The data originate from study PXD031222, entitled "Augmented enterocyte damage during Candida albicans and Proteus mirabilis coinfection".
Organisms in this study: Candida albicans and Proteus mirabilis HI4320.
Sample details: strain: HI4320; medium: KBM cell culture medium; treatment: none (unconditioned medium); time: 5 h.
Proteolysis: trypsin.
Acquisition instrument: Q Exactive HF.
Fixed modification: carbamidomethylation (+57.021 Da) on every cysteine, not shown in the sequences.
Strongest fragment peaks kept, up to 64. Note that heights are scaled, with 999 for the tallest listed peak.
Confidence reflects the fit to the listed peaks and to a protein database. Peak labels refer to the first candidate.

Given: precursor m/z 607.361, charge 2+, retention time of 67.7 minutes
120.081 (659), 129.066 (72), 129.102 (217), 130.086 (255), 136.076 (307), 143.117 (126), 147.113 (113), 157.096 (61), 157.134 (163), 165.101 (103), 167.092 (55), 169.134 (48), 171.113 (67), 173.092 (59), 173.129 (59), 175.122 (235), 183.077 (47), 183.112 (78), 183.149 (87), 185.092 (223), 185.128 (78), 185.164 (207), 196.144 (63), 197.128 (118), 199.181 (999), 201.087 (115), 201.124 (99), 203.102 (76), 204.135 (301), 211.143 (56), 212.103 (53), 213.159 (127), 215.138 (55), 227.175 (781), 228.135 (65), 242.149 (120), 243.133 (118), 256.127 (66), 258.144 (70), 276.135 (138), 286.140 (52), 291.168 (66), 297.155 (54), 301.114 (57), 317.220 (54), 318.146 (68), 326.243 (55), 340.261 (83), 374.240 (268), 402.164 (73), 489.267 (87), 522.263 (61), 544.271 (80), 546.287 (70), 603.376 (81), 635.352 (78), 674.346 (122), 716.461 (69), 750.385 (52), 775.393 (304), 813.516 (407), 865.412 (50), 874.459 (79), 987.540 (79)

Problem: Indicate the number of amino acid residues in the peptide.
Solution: It contains 13 residues.

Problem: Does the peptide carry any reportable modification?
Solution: None to report.

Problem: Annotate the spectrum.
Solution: {"129.102": "y1-H2O", "130.086": "y1-NH3", "147.113": "y1", "199.181": "a2", "204.135": "y2", "227.175": "b2", "228.135": "GIG internal", "258.144": "VTG internal", "286.140": "DGI internal", "301.114": "GAGD internal", "317.220": "y3", "326.243": "ILV internal", "340.261": "b3", "374.240": "y4", "489.267": "y5", "546.287": "y6", "674.346": "y8", "775.393": "y9", "874.459": "y10", "987.540": "y11"}

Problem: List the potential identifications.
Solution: IILVTGAGDGIGK
Match confidence: near certain

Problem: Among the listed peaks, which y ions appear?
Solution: y1, y2, y3, y4, y5, y6, y8, y9, y10 and y11.

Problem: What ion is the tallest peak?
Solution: m/z 199.181 is assigned as a2, that is, the first 2 residues (II), charge 1+, minus CO.

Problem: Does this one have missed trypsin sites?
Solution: Zero missed sites.

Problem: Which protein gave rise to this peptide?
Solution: Short chain dehydrogenase (PMI1337, B4EW28, Proteus mirabilis), residues 15 to 27.